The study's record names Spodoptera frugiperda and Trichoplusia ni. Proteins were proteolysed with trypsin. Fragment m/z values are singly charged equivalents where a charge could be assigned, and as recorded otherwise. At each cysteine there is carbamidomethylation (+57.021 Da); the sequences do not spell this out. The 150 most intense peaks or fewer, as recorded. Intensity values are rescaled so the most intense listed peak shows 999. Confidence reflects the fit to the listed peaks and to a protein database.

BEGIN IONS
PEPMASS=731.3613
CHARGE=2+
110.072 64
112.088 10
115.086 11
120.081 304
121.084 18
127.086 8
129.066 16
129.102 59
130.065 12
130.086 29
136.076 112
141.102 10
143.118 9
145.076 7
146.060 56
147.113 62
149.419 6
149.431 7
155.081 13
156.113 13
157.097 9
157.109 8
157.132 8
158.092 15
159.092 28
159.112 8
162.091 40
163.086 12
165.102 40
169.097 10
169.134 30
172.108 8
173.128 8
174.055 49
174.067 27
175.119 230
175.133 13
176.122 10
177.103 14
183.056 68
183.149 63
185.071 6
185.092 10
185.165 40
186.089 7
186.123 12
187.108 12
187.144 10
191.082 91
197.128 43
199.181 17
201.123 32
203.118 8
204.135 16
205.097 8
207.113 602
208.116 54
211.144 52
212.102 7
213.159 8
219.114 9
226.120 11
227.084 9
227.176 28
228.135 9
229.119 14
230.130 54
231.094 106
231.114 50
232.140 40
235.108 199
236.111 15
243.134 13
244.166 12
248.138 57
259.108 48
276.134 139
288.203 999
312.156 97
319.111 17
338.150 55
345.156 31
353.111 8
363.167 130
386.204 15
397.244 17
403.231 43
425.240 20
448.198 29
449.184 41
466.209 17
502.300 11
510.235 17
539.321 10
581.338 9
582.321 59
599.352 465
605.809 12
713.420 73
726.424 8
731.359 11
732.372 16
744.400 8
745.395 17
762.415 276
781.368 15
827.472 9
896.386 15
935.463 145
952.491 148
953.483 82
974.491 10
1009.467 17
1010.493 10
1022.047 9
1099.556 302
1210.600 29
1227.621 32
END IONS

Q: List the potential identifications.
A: SFQFW[+3.9949]YPVDLR 0.90

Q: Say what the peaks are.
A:
112.09  imm. R-NH3
120.08  imm. F
121.08  imm. F iso1
136.08  imm. Y
157.11  y1-H2O
158.09  y1-NH3
159.09  imm. W
169.13  PV-CO internal
175.12  y1
176.12  y1 iso1
197.13  PV internal
201.12  DL-CO internal
207.11  a2
208.12  a2 iso1
229.12  DL internal
235.11  b2
236.11  b2 iso1
248.14  FQ-CO internal
276.13  FQ internal
288.20  y2
312.16  PVD internal
338.15  FW[+3.9949] internal
345.16  b3-H2O
363.17  b3
386.20  y3-NH3
403.23  y3
425.24  PVDL internal
466.21  QFW[+3.9949] internal
502.30  y4
510.24  b4
581.34  y5-H2O
582.32  y5-NH3
599.35  y5
731.36  precursor++
744.40  y6-H2O
745.40  y6-NH3
762.42  y6
935.46  y7-NH3
952.49  y7
1099.56  y8
1210.60  y9-NH3
1227.62  y9

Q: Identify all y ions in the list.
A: y1, y2, y3, y4, y5, y6, y7, y8 and y9.

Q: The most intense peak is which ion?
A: m/z 288.203 represents y2, namely the last 2 residues (LR), charge 1+.

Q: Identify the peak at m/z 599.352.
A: You are looking at y5 at m/z 599.352, which corresponds to the last 5 residues (PVDLR), charge 1+.